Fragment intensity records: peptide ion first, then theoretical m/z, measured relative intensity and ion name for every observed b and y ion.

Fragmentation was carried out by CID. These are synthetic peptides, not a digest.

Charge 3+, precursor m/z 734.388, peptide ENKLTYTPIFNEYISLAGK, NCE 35
* 243.140 (20) <b4++>
* 244.093 (10) <b2>
* 275.171 (60) <y3>
* 375.195 (20) <b6++>
* 376.221 (20) <y7++>
* 388.255 (80) <y4>
* 425.719 (20) <b7++>
* 474.245 (40) <b8++>
* 475.287 (310) <y5>
* 485.272 (20) <b4>
* 497.764 (70) <y9++>
* 530.787 (80) <b9++>
* 571.298 (220) <y10++>
* 586.320 (70) <b5>
* 588.372 (270) <y6>
* 604.322 (150) <b10++>
* 627.840 (20) <y11++>
* 661.343 (100) <b11++>
* 676.366 (1000) <y12++>
* 725.864 (430) <b12++>
* 726.890 (230) <y13++>
* 749.383 (90) <b6>
* 751.435 (380) <y7>
* 807.396 (50) <b13++>
* 808.422 (120) <y14++>
* 850.430 (320) <b7>
* 858.946 (60) <y15++>
* 863.938 (140) <b14++>
* 880.477 (220) <y8>
* 907.454 (90) <b15++>
* 915.488 (70) <y16++>
* 947.483 (20) <b8>
* 963.996 (140) <b16++>
* 979.535 (80) <y17++>
* 994.520 (300) <y9>
* 999.515 (150) <b17++>
* 1028.025 (30) <b18++>
* 1036.557 (20) <y18++>
* 1060.567 (110) <b9>
* 1141.589 (230) <y10>
* 1207.636 (40) <b10>
* 1321.679 (20) <b11>
* 1351.726 (50) <y12>

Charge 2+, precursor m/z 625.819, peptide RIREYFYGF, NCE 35
* 223.108 (190) <y2>
* 270.192 (40) <b2>
* 278.172 (140) <b4++>
* 359.703 (90) <b5++>
* 386.171 (200) <y3>
* 426.294 (440) <b3>
* 433.238 (240) <b6++>
* 491.227 (40) <y7++>
* 514.769 (460) <b7++>
* 533.239 (60) <y4>
* 543.280 (1000) <b8++>
* 547.769 (30) <y8++>
* 555.336 (90) <b4>
* 696.303 (90) <y5>
* 718.399 (30) <b5>
* 825.345 (10) <y6>
* 865.468 (30) <b6>
* 981.446 (50) <y7>
* 1028.531 (20) <b7>
* 1085.553 (40) <b8>
* 1094.531 (130) <y8>

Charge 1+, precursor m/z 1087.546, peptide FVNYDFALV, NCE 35
* 524.250 (20) <b4>
* 639.277 (70) <b5>
* 727.366 (10) <y6>
* 786.346 (100) <b6>
* 841.409 (30) <y7>
* 857.383 (370) <b7>
* 970.467 (1000) <b8>

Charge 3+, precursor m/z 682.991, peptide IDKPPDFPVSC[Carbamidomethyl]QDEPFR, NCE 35
* 227.637 (10) <b4++>
* 229.118 (40) <b2>
* 322.187 (20) <y2>
* 357.213 (50) <b3>
* 396.188 (30) <y6++>
* 407.211 (30) <b7++>
* 419.240 (460) <y3>
* 454.266 (10) <b4>
* 455.737 (260) <b8++>
* 476.203 (210) <y7++>
* 505.271 (260) <b9++>
* 519.719 (270) <y8++>
* 548.283 (330) <y4>
* 551.319 (10) <b5>
* 569.253 (40) <y9++>
* 617.780 (1000) <y10++>
* 628.803 (130) <b11++>
* 663.310 (420) <y5>
* 666.346 (210) <b6>
* 691.314 (60) <y11++>
* 692.832 (40) <b12++>
* 748.827 (50) <y12++>
* 750.345 (210) <b13++>
* 791.368 (350) <y6>
* 797.354 (70) <y13++>
* 813.414 (480) <b7>
* 814.867 (320) <b14++>
* 845.880 (990) <y14++>
* 863.393 (20) <b15++>
* 910.467 (390) <b8>
* 936.927 (100) <b16++>
* 951.399 (240) <y7>
* 967.441 (300) <y16++>
* 1009.535 (380) <b9>
* 1038.431 (560) <y8>
* 1096.567 (70) <b10>
* 1137.499 (60) <y9>
* 1234.552 (30) <y10>
* 1256.598 (50) <b11>

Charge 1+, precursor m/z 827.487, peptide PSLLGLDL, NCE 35
* 247.129 (20) <y2>
* 298.176 (100) <b3>
* 360.213 (10) <y3>
* 411.260 (210) <b4>
* 468.282 (80) <b5>
* 530.318 (180) <y5>
* 581.366 (600) <b6>
* 643.403 (120) <y6>
* 696.393 (1000) <b7>
* 730.435 (20) <y7>

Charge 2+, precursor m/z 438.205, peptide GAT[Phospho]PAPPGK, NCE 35
* 129.066 (10) <b2>
* 147.113 (10) <y1>
* 204.134 (30) <y2>
* 283.668 (50) <y6++>
* 301.187 (100) <y3>
* 310.080 (660) <b3>
* 374.175 (90) <y7++>
* 398.240 (560) <y4>
* 407.133 (10) <b4>
* 409.694 (20) <y8++>
* 469.277 (40) <y5>
* 478.170 (250) <b5>
* 566.330 (1000) <y6>
* 575.223 (20) <b6>
* 672.275 (10) <b7>
* 729.297 (10) <b8>
* 747.344 (50) <y7>

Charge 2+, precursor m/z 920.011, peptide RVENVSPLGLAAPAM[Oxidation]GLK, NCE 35
* 568.825 (385) <b11++>
* 632.344 (385) <y6>
* 685.363 (154) <b6>
* 703.381 (154) <y7>
* 774.418 (154) <y8>
* 895.500 (154) <b8>
* 1065.605 (231) <b10>
* 1136.642 (385) <b11>
* 1154.660 (154) <y12>
* 1207.679 (1000) <b12>

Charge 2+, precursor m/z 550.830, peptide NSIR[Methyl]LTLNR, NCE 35
* 175.119 (250) <y1>
* 202.082 (90) <b2>
* 243.145 (50) <b4++>
* 289.162 (70) <y2>
* 299.687 (20) <b5++>
* 308.692 (40) <y5++>
* 315.166 (210) <b3>
* 350.211 (40) <b6++>
* 393.751 (60) <y6++>
* 402.246 (140) <y3>
* 406.753 (40) <b7++>
* 450.293 (190) <y7++>
* 463.775 (40) <b8++>
* 485.283 (300) <b4>
* 493.809 (570) <y8++>
* 503.294 (560) <y4>
* 598.367 (210) <b5>
* 616.378 (1000) <y5>
* 699.415 (250) <b6>
* 786.494 (20) <y6>
* 812.499 (350) <b7>
* 899.578 (20) <y7>
* 926.542 (860) <b8>
* 986.611 (20) <y8>

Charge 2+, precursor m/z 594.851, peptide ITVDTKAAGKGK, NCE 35
* 204.134 (69) <y2>
* 215.139 (86) <b2>
* 332.229 (17) <y3>
* 380.737 (138) <y8++>
* 389.251 (121) <y4>
* 429.234 (224) <b4>
* 438.251 (121) <y9++>
* 460.288 (121) <y5>
* 487.785 (1000) <y10++>
* 493.287 (52) <b10++>
* 521.798 (172) <b11++>
* 530.282 (190) <b5>
* 531.325 (759) <y6>
* 538.309 (811) <y11++>
* 658.377 (69) <b6>
* 659.420 (172) <y7>
* 729.414 (103) <b7>
* 760.468 (483) <y8>
* 800.451 (121) <b8>
* 857.473 (121) <b9>
* 875.495 (328) <y9>
* 974.563 (310) <y10>
* 985.568 (190) <b10>
* 1042.589 (86) <b11>

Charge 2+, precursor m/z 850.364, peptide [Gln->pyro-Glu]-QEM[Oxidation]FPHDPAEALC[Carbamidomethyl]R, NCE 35
* 335.150 (20) <y2>
* 388.117 (130) <b3>
* 448.234 (20) <y3>
* 519.271 (120) <y4>
* 535.186 (80) <b4>
* 583.275 (350) <y10++>
* 648.313 (50) <y5>
* 656.809 (30) <y11++>
* 719.350 (20) <y6>
* 730.326 (60) <y12++>
* 769.297 (100) <b6>
* 816.403 (1000) <y7>
* 884.324 (370) <b7>
* 931.430 (270) <y8>
* 1052.414 (20) <b9>
* 1068.489 (80) <y9>
* 1165.542 (250) <y10>
* 1181.457 (70) <b10>
* 1252.494 (30) <b11>
* 1365.578 (20) <b12>
* 1525.609 (10) <b13>